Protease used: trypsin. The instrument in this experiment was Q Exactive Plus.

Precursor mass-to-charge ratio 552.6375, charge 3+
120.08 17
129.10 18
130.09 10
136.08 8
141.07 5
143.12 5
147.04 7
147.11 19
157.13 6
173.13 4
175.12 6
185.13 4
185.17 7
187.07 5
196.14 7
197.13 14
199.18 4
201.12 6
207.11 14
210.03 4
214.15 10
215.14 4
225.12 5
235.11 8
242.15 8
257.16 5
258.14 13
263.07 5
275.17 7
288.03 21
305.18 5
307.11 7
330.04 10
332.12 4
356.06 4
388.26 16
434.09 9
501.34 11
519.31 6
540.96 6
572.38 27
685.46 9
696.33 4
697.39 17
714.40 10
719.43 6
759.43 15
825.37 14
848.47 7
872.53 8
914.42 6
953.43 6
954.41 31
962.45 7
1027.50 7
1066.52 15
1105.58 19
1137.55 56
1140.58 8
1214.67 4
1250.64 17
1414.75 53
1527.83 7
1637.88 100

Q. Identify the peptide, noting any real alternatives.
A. QLAERDEELAILQK - confident

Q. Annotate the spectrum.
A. 147.11 is y1; 275.17 is y2; 388.26 is y3; 501.34 is y4; 572.38 is y5; 685.46 is y6; 1214.67 is y10; 1414.75 is y12; 1527.83 is y13; 242.15 is b2; 129.10 is y1-H2O; 130.09 is y1-NH3; 257.16 is y2-H2O; 258.14 is y2-NH3; 225.12 is b2-NH3; 696.33 is b6-NH3; 825.37 is b7-NH3; 953.43 is b8-H2O; 954.41 is b8-NH3; 1066.52 is b9-H2O; 1137.55 is b10-H2O; 1250.64 is b11-H2O; 214.15 is a2; 157.13 is int(LA-CO); 185.13 is int(LA)

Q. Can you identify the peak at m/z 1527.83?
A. The annotation at m/z 1527.83 is y13, which stands for the last 13 residues (LAERDEELAILQK), charge 1+.

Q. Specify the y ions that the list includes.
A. y1, y2, y3, y4, y5, y6, y10, y12 and y13.